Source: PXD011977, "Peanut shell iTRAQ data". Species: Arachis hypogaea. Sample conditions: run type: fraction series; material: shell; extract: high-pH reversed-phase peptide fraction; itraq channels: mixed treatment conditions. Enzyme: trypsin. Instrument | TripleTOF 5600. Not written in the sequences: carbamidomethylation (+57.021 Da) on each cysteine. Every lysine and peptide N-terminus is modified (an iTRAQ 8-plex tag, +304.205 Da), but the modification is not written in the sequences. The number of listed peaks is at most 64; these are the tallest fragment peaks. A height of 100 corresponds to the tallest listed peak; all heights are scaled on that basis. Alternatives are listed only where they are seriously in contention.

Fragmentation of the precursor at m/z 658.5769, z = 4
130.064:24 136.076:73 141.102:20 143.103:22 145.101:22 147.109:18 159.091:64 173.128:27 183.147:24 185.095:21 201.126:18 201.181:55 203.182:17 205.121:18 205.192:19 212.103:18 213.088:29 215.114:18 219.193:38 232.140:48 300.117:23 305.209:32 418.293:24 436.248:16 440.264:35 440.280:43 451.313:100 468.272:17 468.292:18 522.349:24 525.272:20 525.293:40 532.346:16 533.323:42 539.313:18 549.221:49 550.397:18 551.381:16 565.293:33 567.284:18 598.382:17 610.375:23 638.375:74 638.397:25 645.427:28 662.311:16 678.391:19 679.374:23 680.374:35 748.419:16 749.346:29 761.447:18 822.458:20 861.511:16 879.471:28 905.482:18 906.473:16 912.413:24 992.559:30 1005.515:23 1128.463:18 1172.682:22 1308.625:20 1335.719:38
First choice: YGLPSGLLPDSVTDYSLSDDGR, very strong
Modified residues: only the fixed ones | Chemical formula: C108[13C]7H179N28[15N]O41 | Precursor mass error: -8.9 ppm | Bond coverage: 12 of 21 | Order not fixed by the main ion series: P4-S5, L8-V12, T13-D14, S18-D20, G21-R22
Fragment annotation:
m/z 232.140: y2+
m/z 549.221: y5+
m/z 662.311: y6+
m/z 749.346: y7+
m/z 912.413: y8+
m/z 1128.463: y10+
m/z 468.272: b1+
m/z 525.293: b2+
m/z 638.375: b3+
m/z 822.458: b5+
m/z 879.471: b6+
m/z 992.559: b7+
m/z 215.114: y2-NH3+
m/z 440.280: a1+
m/z 610.375: a3+
m/z 300.117: int PDS
m/z 136.076: immonium Y
m/z 305.209: intact tag